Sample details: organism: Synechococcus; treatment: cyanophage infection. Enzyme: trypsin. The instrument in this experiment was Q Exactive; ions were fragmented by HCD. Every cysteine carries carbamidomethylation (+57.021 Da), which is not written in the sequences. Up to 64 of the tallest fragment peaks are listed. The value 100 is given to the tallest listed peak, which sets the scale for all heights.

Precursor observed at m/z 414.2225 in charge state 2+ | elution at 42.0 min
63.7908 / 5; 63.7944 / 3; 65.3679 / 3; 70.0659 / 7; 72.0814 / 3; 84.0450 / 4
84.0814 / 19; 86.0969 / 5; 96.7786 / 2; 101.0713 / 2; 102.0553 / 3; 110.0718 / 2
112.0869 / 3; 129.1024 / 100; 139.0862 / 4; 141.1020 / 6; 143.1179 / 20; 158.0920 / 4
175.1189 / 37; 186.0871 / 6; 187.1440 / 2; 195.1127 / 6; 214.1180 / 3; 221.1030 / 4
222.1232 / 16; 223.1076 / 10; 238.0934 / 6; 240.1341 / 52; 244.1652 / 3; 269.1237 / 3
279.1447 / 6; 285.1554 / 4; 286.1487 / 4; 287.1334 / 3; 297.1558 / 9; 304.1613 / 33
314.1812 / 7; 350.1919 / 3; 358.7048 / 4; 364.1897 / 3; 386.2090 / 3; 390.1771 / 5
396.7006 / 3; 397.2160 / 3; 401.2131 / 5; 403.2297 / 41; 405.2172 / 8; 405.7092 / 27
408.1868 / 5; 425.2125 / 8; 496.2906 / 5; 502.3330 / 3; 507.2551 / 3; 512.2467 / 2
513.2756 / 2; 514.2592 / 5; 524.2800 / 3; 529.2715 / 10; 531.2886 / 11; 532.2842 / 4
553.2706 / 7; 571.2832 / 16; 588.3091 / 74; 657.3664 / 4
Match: (pyro)-QKGQVER
Match confidence: almost certain, 99%
PTMs: cyclisation to pyroglutamate on the N-terminus; Error: +0.9 ppm; Cleavages seen: 6 of 6; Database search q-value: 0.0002
Matched peaks: y1 = 175.1189, y2 = 304.1613, y3 = 403.2297, y4 = 531.2886, y5 = 588.3091, y6^2+ = 358.7048, b2 = 240.1341, b3 = 297.1558, b4 = 425.2125, b5 = 524.2800, y1-NH3 = 158.0920, y2-H2O = 286.1487, y2-NH3 = 287.1334, y4-H2O = 513.2756, y4-NH3 = 514.2592, y5-NH3 = 571.2832, y6-NH3^2+ = 350.1919, b2-H2O = 222.1232, b2-NH3 = 223.1076, b3-H2O = 279.1447, b4-NH3 = 408.1868, b5-NH3 = 507.2551, a1 = 84.0450, a4 = 397.2160, a5 = 496.2906, parent-H2O^2+ = 405.2172, parent-NH3^2+ = 405.7092, internal-GQ = 186.0871, internal-GQV = 285.1554, internal-KGQ = 314.1812, imm. V = 72.0814, imm. K-NH3 = 84.0814, imm. Q = 101.0713, imm. E = 102.0553, imm. R-NH3 = 112.0869